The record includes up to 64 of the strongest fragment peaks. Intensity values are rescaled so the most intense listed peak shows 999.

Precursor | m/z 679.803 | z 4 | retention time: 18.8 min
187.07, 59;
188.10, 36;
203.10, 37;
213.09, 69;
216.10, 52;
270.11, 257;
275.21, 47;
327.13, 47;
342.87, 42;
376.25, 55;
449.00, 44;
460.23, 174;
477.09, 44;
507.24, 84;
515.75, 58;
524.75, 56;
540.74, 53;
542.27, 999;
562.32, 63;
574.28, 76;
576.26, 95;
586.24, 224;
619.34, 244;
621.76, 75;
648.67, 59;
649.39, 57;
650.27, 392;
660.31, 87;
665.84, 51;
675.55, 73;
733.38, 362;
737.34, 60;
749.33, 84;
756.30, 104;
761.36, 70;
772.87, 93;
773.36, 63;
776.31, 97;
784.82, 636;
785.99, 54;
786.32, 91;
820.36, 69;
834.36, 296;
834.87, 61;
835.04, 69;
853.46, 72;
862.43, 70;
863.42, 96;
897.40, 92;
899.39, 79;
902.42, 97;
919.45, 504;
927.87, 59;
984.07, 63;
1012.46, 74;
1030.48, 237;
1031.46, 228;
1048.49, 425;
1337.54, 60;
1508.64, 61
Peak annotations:
187.07,AD internal
188.10,a(2)
213.09,PD internal
216.10,b(2)
270.11,GPD internal
275.21,y(2)
327.13,GPDG internal
376.25,y(3)
460.23,y(9)++
515.75,y(10)-H2O++
524.75,y(10)++
562.32,y(5)
574.28,b(5)
586.24,b(10)++
619.34,y(6)
621.76,b(11)++
650.27,b(12)++
660.31,y(13)++
733.38,y(7)
737.34,y(15)++
756.30,b(14)++
772.87,y(16)++
776.31,b(15)-NH3++
784.82,b(15)++
834.36,b(16)++
862.43,y(8)
897.40,b(8)
902.42,y(9)-NH3
919.45,y(9)
1030.48,y(10)-H2O
1031.46,y(10)-NH3
1048.49,y(10)
Best match: NTMARHADNC(cam)AGPDGVEGENGGETKK with an M+1 precursor
Estimated confidence: 0.90
Calculated monoisotopic mass: 2714.1773 Da
Explained intensity: 66%
Backbone bonds with an ion: 17 of 25
Order taken from the database: N1-T2, M3-R5, H6-D8, N9-C10, G22-E23

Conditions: The sample derives from Homo sapiens. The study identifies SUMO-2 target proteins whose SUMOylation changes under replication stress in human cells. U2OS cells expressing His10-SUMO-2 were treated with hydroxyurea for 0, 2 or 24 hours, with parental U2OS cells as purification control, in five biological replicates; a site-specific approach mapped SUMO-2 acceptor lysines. The digest was prepared with trypsin. Fragmentation | HCD.